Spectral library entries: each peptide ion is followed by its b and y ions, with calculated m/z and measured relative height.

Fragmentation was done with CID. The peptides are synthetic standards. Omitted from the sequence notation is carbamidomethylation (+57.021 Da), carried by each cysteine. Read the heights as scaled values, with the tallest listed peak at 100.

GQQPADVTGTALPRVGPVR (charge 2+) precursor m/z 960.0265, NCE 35
314.146 1 b_3
371.240 1 y_3
428.262 6 y_4
527.330 7 y_5
561.841 3 y_11^2
612.365 4 y_12^2
661.899 100 y_13^2
696.331 3 b_7
719.412 7 y_14^2
754.931 1 y_15^2
780.484 10 y_7
797.379 3 b_8
803.457 28 y_16^2
823.436 1 b_17^2
867.487 6 y_17^2
872.971 1 b_18^2
893.568 4 y_8
1122.674 7 y_11
1223.722 3 y_12
1322.790 6 y_13
1392.723 3 b_14
1491.791 3 b_15
1744.934 4 b_18

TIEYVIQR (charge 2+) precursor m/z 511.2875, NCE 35
175.119 6 y_1
215.139 34 b_2
303.178 11 y_2
344.182 13 b_3
404.222 7 y_6^2
416.262 24 y_3
460.764 3 y_7^2
515.330 1 y_4
606.313 9 b_5
678.393 29 y_5
719.397 4 b_6
807.436 100 y_6
847.456 4 b_7

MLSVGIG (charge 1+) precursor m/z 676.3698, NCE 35
245.132 4 b_2
246.145 1 y_3
332.164 4 b_3
345.213 10 y_4
431.232 10 b_4
432.245 12 y_5
488.254 17 b_5
545.329 10 y_6
601.338 100 b_6

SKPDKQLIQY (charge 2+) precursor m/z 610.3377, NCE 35
182.081 9 y_1
216.134 3 b_2
310.140 38 y_2
423.224 6 y_3
428.214 3 b_4
454.248 21 y_7^2
455.771 21 b_8^2
502.774 21 y_8^2
519.801 100 b_9^2
556.309 3 b_5
792.461 3 y_6
797.452 6 b_7
910.536 44 b_8
1004.541 21 y_8
1038.594 6 b_9

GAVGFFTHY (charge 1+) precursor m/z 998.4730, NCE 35
319.140 16 y_2
420.188 21 y_3
432.224 3 b_5
567.256 18 y_4
579.293 4 b_6
680.340 7 b_7
714.325 9 y_5
771.346 40 y_6
817.399 100 b_8
870.414 25 y_7
941.452 2 y_8

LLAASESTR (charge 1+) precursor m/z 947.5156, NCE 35
276.167 3 y_2
298.213 10 b_3
363.199 100 y_3
369.250 8 b_4
456.282 10 b_5
492.241 14 y_4
579.273 28 y_5
585.324 22 b_6
650.310 26 y_6
672.356 14 b_7
721.348 37 y_7
773.404 10 b_8
834.432 13 y_8